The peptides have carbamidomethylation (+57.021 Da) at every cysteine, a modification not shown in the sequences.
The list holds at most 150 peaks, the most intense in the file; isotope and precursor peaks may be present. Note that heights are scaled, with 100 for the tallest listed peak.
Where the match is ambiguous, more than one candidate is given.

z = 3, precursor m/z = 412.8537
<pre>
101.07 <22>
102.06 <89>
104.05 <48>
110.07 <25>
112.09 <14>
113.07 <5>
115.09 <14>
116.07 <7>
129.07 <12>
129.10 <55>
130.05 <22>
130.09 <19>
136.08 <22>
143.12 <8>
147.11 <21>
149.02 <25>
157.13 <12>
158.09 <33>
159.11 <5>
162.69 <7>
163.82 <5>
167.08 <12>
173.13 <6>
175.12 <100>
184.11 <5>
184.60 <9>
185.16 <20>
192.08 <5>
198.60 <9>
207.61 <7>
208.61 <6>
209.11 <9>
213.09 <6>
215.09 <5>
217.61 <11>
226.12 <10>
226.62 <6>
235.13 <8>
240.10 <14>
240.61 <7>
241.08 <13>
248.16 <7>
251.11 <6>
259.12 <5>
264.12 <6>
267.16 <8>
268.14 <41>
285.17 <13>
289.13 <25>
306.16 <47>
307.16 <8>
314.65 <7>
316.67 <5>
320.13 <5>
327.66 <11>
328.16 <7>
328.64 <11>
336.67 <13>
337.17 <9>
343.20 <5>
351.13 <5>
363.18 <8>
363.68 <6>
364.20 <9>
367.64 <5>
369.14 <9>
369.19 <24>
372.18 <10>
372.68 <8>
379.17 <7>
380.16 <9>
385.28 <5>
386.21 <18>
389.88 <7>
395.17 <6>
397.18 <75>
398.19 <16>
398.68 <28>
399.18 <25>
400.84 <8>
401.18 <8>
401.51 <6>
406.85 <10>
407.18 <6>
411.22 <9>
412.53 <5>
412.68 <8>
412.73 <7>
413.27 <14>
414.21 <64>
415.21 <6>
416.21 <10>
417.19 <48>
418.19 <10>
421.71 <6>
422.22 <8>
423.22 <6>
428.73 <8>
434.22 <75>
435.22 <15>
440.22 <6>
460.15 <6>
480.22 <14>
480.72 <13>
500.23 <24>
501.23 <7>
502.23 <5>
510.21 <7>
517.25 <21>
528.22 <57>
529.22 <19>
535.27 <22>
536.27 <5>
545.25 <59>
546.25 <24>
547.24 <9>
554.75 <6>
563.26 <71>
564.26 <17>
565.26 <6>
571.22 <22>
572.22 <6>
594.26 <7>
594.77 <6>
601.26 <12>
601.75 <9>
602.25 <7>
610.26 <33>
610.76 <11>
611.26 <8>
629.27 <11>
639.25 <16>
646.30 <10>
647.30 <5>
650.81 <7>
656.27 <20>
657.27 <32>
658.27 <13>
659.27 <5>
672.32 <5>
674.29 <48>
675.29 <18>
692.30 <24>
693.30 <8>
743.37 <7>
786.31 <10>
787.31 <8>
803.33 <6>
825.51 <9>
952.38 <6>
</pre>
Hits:
* QREMEEQMR (firm)
Modifications: none
Error: +0.5 ppm
Share of listed intensity explained: 52%
Backbone bonds with an ion: 8 of 8
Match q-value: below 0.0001
Source protein: Splicing factor, proline- and glutamine-rich (SFPQ, P23246)
Protein positions: 582-590
Neutral mass: 1235.539 Da
Residues whose order the peaks leave open: none
Peak annotations:
101.07  a1
102.06  imm. E
104.05  imm. M
112.09  imm. R-NH3
158.09  y1-NH3
175.12  y1
198.60  b3-H2O²⁺
207.61  b3²⁺
217.61  y3²⁺
264.12  b4-H2O²⁺
267.16  b2-H2O
268.14  b2-NH3
285.17  b2
289.13  y2-NH3
306.16  y2
307.16  y2 isotope
328.64  b5-H2O²⁺
386.21  a3
397.18  b3-NH3
398.19  b3-NH3 isotope
406.85  precursor-H2O³⁺
407.18  precursor-H2O³⁺ isotope
416.21  y3-H2O
417.19  y3-NH3
418.19  y3-NH3 isotope
434.22  y3
435.22  y3 isotope
517.25  a4
528.22  b4-NH3
529.22  b4-NH3 isotope
545.25  b4
554.75  y8²⁺
563.26  y4
564.26  y4 isotope
565.26  y4 2nd isotope
646.30  a5
647.30  a5 isotope
656.27  b5-H2O
657.27  b5-NH3
658.27  b5-NH3 isotope
659.27  b5-NH3 2nd isotope
674.29  b5
675.29  b5 isotope
692.30  y5
693.30  y5 isotope
786.31  b6-NH3
787.31  b6-NH3 isotope
803.33  b6
952.38  y7

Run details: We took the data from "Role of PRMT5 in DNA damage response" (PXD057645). The sample material stems from Homo sapiens. Recorded for this sample: treatment: untreated. Digest: trypsin. Acquired on Orbitrap Exploris 240 with HCD.